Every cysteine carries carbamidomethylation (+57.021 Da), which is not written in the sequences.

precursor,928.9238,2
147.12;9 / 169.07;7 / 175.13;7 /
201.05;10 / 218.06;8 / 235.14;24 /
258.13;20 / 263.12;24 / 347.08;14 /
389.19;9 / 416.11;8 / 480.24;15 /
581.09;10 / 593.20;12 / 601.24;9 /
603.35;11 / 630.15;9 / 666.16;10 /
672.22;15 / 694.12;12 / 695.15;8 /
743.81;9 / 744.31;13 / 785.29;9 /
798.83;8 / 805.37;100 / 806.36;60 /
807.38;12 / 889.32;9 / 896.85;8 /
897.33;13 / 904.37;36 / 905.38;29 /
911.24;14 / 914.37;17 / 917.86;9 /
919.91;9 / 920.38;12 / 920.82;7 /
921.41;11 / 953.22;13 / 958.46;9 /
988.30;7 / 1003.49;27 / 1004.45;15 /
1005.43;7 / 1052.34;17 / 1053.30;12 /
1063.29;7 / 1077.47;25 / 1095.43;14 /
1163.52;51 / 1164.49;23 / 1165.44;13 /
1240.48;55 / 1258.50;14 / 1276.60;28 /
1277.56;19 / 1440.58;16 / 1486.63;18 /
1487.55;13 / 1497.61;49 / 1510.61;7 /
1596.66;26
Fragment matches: y1 +R = 175.13; y4 +SAF = 480.24; y5 +I = 593.20; y7 +PD = 805.37; y8 +V = 904.37; y9 +V = 1003.49; y10 +C = 1163.52; y11 +L = 1276.60; y13 +SM[+15.9949] = 1510.61; b2 +CG = 218.06; b3 +E = 347.08; b5 +SM[+15.9949] = 581.09; b6 +L = 694.12; b8 +CV = 953.22; b9 +V = 1052.34; b4-H2O = 416.11; a6 = 666.16; precursor-H2O 2+ = 919.91; y7 13C = 806.36; y9 13C = 1004.45; b9 13C = 1053.30; y10 13C = 1164.49; y11 13C = 1277.56
Best match: CGESM[+15.9949]LCVVPDISAFR, probability 0.99
Modified residues: oxidation on M5 | Monoisotopic mass: 1855.8267 Da | Precursor error: +3.4 ppm | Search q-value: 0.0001 | Protein's organism: Mus musculus | Measured neutral mass: 1855.833 Da

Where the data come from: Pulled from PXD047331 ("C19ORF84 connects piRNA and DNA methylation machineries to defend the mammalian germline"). Sample origin: Mus musculus. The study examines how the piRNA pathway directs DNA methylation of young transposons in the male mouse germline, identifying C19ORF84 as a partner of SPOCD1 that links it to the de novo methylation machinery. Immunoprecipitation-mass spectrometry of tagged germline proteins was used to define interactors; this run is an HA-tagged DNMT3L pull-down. The peptides come from proteins digested with trypsin. Instrument: Orbitrap Fusion Lumos; fragmentation: HCD. The fragment scans are low resolution (about ±0.5 m/z).